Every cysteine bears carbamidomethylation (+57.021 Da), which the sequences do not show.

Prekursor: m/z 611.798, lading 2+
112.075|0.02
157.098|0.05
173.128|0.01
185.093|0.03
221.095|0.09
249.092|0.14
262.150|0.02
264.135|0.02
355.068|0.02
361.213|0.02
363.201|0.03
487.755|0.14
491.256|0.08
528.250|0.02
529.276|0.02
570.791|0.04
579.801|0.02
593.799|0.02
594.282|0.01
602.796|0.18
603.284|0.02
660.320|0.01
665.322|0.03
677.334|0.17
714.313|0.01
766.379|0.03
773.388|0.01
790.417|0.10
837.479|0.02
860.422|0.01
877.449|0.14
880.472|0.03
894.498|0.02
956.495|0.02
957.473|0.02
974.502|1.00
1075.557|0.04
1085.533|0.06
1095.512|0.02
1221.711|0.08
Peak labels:
  185.093 b2-CH4SO
  221.095 a2
  249.092 b2
  262.150 y2
  363.201 y3
  487.755 y8++
  491.256 y4
  528.250 b5-H2O
  529.276 y9-H2O++
  579.801 precursor-CH4SO++
  602.796 precursor-H2O++
  603.284 precursor-NH3++
  677.334 y5
  773.388 y6-NH3
  790.417 y6
  860.422 y7-NH3
  877.449 y7
  956.495 y8-H2O
  957.473 y8-NH3
  974.502 y8
  1075.557 y9
Proposed peptide: M(+15.99)TPSLWQTSR - 99%
Formula: C52H83N15O17S; Theoretical neutral mass: 1221.5812 Da; Matched intensity: 82%; Cleavages seen: 8 of 9; Order taken from the database: S9-R10

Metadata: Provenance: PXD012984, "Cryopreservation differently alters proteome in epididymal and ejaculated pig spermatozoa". Biological source: Sus scrofa domesticus. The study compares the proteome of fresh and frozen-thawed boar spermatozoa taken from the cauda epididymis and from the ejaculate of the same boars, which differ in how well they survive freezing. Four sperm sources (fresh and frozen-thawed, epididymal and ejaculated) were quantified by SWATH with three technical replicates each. Experimental condition: material: spermatozoa. Digestion enzyme: trypsin. The data come from TripleTOF 5600.